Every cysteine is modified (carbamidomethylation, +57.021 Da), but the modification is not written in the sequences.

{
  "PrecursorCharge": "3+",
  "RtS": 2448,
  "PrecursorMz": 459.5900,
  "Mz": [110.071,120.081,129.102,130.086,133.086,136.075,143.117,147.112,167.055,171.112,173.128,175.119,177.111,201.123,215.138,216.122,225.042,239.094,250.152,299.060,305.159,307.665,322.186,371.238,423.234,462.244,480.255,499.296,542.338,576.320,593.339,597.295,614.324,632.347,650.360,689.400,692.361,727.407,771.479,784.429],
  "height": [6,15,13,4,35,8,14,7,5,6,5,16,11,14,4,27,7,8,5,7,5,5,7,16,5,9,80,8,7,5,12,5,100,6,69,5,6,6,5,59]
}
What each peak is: 120.081 imm. F, 143.117 int. LG-CO, 171.112 int. LG, 175.119 y1, 215.138 int. TI, 250.152 b4^2, 305.159 y2-NH3, 307.665 b5^2, 322.186 y2, 371.238 b3, 423.234 y3, 462.244 y4-H2O, 480.255 y4, 499.296 b4, 593.339 y5, 597.295 b5-NH3, 614.324 b5, 632.347 y6-H2O, 650.360 y6, 727.407 b6, 784.429 b7
Best candidate: RTIQDLGIGTFR
Assignment confidence: very likely
Mods: none
Chemical formula: C60H101N19O18
Precursor error: -6.5 ppm
Share of listed intensity explained: 71%
Bonds covered: 9 of 11
Protein: 5'-AMP-activated protein kinase subunit gamma-3 (PRKAG3, Q9UGI9)
Organism: Homo sapiens

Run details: The sample was obtained from Homo sapiens. Which fragmentation method? HCD.